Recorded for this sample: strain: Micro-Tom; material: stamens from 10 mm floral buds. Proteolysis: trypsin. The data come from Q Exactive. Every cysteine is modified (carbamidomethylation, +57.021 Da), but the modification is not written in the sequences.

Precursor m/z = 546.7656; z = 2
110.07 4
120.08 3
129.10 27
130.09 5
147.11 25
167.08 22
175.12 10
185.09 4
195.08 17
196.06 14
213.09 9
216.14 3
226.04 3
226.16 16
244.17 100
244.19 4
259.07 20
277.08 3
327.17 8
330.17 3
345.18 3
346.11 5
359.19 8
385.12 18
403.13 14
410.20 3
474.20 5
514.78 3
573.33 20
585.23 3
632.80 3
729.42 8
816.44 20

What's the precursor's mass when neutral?
A neutral mass of 1091.517 Da follows from (m/z − 1.00728) × 2.

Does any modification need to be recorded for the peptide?
Yes, the peptide is modified: oxidation on M2.

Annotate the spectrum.
147.11 y1
244.17 y2
359.19 y3
573.33 y5
729.42 y7
816.44 y8
277.08 b2
129.10 y1-H2O
130.09 y1-NH3
226.16 y2-H2O
213.09 b2-CH4SO
259.07 b2-H2O
346.11 b3-H2O
403.13 b4-H2O
330.17 TID internal
345.18 SGVT internal

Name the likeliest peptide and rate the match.
1) EM(ox)SGVTIDPK (confident, 99%)

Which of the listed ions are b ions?
b2.

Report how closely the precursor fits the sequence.
Theoretical m/z 546.7657; mass error -0.2 ppm.

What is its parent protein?
Uncharacterized protein (A0A3Q7JDN9), residues 637 to 646.